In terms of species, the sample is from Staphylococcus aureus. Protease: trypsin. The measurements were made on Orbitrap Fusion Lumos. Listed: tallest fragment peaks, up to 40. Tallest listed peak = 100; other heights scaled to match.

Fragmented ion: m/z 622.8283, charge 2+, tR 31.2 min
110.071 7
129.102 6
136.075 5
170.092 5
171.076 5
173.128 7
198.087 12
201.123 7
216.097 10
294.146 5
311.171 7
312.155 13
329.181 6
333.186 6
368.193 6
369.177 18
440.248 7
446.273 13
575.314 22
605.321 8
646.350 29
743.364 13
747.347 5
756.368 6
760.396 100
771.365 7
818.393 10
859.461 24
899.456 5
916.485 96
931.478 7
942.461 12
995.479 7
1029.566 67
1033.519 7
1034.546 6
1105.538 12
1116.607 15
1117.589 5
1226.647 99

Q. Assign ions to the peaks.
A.
333.186  y3 +TGR
446.273  y4 +L
575.314  y5 +E
646.350  y6 +A
760.396  y7 +N
859.461  y8 +V
916.485  y9 +G
1029.566  y10 +L
1116.607  y11 +S
216.097  b2 +QS
329.181  b3 +L
743.364  y7-17
899.456  y9-17
198.087  b2-18
311.171  b3-18
312.155  b3-17
368.193  b4-18
369.177  b4-17
173.128  SL-28 internal
201.123  SL internal

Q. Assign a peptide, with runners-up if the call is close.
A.
* QSLGVNAELTGR [0.90]